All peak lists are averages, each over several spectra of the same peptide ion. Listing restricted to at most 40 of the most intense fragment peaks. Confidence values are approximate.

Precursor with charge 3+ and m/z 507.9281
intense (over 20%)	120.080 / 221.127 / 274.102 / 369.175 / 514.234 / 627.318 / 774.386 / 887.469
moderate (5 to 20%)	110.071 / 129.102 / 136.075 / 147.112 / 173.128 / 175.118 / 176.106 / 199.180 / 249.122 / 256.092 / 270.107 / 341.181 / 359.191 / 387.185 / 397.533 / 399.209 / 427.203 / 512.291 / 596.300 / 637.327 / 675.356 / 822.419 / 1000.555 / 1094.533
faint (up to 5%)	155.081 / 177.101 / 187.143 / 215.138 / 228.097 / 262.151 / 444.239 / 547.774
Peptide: TFN(+0.98)GTIIFISHDR
Estimated confidence: high
Runners-up: -
Modifications: deamidation on N3
Chemical formula: C69H104N18O21
Monoisotopic mass: 1520.7623 Da
Bond coverage: 8 of 12
Order not fixed by the main ion series: T1-F2, N3-T5, H11-D12
Fragment ions:
mz,ion
175.118,y1
427.203,y3
514.234,y4
627.318,y5
774.386,y6
887.469,y7
444.239,y7 2+
1000.555,y8
637.327,y11 2+
249.122,b2
221.127,a2
187.143,int TI-CO
215.138,int TI
256.092,int N(+0.98)GT-H2O
274.102,int N(+0.98)GT
387.185,int N(+0.98)GTI
110.071,immonium H
120.080,immonium F

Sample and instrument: Source organism: Escherichia coli. Precursor fragmentation: HCD.